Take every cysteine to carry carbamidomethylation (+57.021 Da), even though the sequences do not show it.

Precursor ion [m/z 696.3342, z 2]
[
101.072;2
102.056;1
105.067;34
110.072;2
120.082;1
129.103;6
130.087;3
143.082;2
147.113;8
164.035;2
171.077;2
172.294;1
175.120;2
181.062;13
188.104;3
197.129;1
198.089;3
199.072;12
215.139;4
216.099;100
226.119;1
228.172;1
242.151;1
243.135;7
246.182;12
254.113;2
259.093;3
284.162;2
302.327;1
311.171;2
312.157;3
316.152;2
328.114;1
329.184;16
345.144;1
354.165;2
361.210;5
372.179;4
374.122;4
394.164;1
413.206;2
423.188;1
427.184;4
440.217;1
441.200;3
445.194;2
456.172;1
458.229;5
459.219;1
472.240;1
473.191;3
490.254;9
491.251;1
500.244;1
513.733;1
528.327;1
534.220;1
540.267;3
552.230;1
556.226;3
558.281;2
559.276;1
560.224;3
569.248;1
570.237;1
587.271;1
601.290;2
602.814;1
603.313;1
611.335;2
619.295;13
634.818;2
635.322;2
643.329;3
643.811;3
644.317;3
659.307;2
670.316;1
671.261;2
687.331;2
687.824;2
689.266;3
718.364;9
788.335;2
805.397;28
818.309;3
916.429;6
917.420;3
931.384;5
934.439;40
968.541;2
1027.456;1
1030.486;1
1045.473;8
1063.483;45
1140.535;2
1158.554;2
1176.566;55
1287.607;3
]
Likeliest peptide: TNELEEELSAEK - 99%
Chemical formula: C57H94N14O26
Precursor error: +5.4 ppm
Intensity explained: 57%
Neutral mass: 1390.654 Da
Fragment annotation: E immonium = 102.056; y1-H2O = 129.103; y1-NH3 = 130.087; y1 = 147.113; a2 = 188.104; b2-H2O = 198.089; b2-NH3 = 199.072; EL-CO internal = 215.139; b2 = 216.099; EL internal = 243.135; EE internal = 259.093; b3-NH3 = 328.114; y3-H2O = 329.184; b3 = 345.144; ELE-H2O internal = 354.165; ELE internal = 372.179; b4-H2O = 440.217; b4-NH3 = 441.200; b4 = 458.229; a5 = 559.276; b5-NH3 = 570.237; b5 = 587.271; p-H2O++ = 687.331; p-NH3++ = 687.824; y7 = 805.397; y8-H2O = 916.429; y8-NH3 = 917.420; y8 = 934.439; b9-H2O = 1027.456; b9 = 1045.473; y10-H2O = 1158.554; y10 = 1176.566

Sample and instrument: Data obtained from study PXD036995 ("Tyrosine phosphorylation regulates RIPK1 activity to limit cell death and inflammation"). The biological material was derived from Homo sapiens. Sample conditions: strain: HEK293T; material: cells; genotype: overexpression of Flag-tagged human RIPK1; treatment: anti-Flag pull-down of Flag-RIPK1; extract: anti-Flag immunoprecipitate, in-gel tryptic digest. Protease used: trypsin. The mass spectrometer used was Orbitrap Fusion, with HCD as the fragmentation method.